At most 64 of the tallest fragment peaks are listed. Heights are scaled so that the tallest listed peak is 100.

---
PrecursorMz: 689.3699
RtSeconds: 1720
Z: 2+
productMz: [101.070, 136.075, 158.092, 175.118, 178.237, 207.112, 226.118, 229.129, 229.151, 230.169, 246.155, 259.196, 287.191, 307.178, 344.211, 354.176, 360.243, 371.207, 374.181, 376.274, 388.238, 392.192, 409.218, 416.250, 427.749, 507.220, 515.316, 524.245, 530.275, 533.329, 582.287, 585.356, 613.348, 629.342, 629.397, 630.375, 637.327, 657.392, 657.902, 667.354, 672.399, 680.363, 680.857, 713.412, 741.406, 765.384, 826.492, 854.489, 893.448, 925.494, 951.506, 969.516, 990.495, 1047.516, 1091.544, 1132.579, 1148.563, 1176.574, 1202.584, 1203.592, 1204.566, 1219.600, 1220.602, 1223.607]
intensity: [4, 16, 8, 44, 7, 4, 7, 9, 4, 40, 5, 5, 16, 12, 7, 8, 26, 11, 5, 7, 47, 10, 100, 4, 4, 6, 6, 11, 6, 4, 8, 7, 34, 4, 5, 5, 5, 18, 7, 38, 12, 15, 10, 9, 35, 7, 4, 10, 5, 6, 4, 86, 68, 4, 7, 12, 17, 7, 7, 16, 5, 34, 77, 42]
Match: (+229.16)-GTPQQIDYAR (confident)
Mods: a TMT 6/10/11-plex tag on the N-terminus | Chemical formula: C57[13C]4H97N16[15N]O19 | Calculated mass: 1376.7251 Da | Backbone bonds with an ion: 9 of 9 | Protein: K Homology domain-containing protein (FUBP1, A0ABI7XHV3) | Organism: Felis catus | Neutral mass: 1376.725 Da | Order not shown by the fragments: none
Assigned peaks:
101.070 Q immonium
136.075 Y immonium
158.092 y1-NH3
175.118 y1
226.118 int. PQ
229.129 y2-NH3
230.169 cleaved tag
246.155 y2
259.196 a1
287.191 b1
354.176 int. PQQ
360.243 a2
388.238 b2
392.192 y3-NH3
409.218 y3
507.220 y4-NH3
524.245 y4
582.287 int. PQQID
585.356 a4
613.348 b4
637.327 y5
680.363 parent-H2O(2+)
680.857 parent-NH3(2+)
713.412 a5
741.406 b5
765.384 y6
826.492 a6
854.489 b6
893.448 y7
951.506 b7-H2O
969.516 b7
990.495 y8
1091.544 y9
1132.579 b8

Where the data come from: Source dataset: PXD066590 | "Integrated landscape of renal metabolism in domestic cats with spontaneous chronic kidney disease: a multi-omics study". The biological source of the sample is Felis catus. The proteins underwent trypsin digestion. Acquired on Orbitrap Fusion Lumos.